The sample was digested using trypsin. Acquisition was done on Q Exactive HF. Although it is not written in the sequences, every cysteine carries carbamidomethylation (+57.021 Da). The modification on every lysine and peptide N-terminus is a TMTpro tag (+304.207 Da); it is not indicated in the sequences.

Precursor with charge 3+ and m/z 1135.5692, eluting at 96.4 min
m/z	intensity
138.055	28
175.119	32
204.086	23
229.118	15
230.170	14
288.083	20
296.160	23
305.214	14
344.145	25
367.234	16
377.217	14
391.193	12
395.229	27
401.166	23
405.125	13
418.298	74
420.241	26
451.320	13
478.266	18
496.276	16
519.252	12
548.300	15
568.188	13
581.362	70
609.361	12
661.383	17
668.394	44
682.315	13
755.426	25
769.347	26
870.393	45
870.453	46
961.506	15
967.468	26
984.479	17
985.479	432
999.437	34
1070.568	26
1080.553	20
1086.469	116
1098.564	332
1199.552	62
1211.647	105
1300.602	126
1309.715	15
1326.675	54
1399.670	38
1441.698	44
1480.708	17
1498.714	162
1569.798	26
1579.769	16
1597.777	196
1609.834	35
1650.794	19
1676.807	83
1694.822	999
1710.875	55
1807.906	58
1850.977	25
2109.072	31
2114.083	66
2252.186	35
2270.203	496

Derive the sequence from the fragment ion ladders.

Converting the precursor at m/z 1135.5692 (3+) to neutral mass gives 3403.686 Da.

Start at 19.018 (water plus a proton) and follow the y series from the C-terminus:
y1 175.119: +156.101 = R
y3 391.193: +216.074 = possibly D + T, or E + S
y4 519.252: +128.059 = Q
y5 682.315: +163.063 = Y
y6 769.347: +87.032 = S
y7 870.393: +101.046 = T
y8 999.437: +129.044 = E
y9 1086.469: +87.032 = S
y10 1199.552: +113.083 = L/I
y11 1300.602: +101.050 = T
y12 1399.670: +99.068 = V
y 1694.822: +295.152 = a gap that this step does not resolve
From the last y ion to the intact peptide (MH+): 1709.87 = a gap that this step does not resolve

b series, N-terminal end first, starting from the mass of a proton (1.007):
b1 418.298: +417.291 = L/I with the terminal +304.21
b2 581.362: +163.064 = Y
b3 668.394: +87.032 = S
b4 755.426: +87.032 = S
b5 870.453: +115.027 = D
b6 985.479: +115.026 = D
b7 1098.564: +113.085 = L/I
b8 1211.647: +113.083 = L/I
b9 1326.675: +115.028 = D
b10 1441.698: +115.023 = D
b11 1498.714: +57.016 = G
b12 1597.777: +99.063 = V
b13 1710.875: +113.098 = L/I

Reading, N- to C-terminus: LYSSDDLLDDGVL{295.152}VTLSETSYQ{216.074}R (unresolved stretches are given as masses). L stands for leucine or isoleucine, which have the same mass.

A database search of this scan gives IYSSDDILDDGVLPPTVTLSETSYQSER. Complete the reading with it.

295.152 = PPT (calculated 295.153)
216.074 = SE (calculated 216.075)
Peptide mass: 3403.684 Da (calculated).

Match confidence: firm
Peak labels:
- 175.12: y1
- 229.12: int. DI
- 288.08: int. DDG
- 296.16: int. PPT
- 305.21: intact tag
- 344.15: int. DDI
- 367.23: int. GVLP
- 391.19: y3
- 395.23: int. PPTV
- 401.17: int. LDDG
- 405.13: int. SSDD
- 418.30: b1
- 496.28: int. PPTVT
- 519.25: y4
- 581.36: b2
- 609.36: int. PPTVTL
- 668.39: b3
- 682.32: y5
- 755.43: b4
- 769.35: y6
- 870.39: y7
- 870.45: b5
- 967.47: b6-H2O
- 985.48: b6
- 999.44: y8
- 1070.57: a7
- 1080.55: b7-H2O
- 1086.47: y9
- 1098.56: b7
- 1199.55: y10
- 1211.65: b8
- 1300.60: y11
- 1326.68: b9
- 1399.67: y12
- 1441.70: b10
- 1480.71: b11-H2O
- 1498.71: b11
- 1569.80: a12
- 1579.77: b12-H2O
- 1597.78: b12
- 1676.81: y15-H2O
- 1694.82: y15
- 1710.88: b13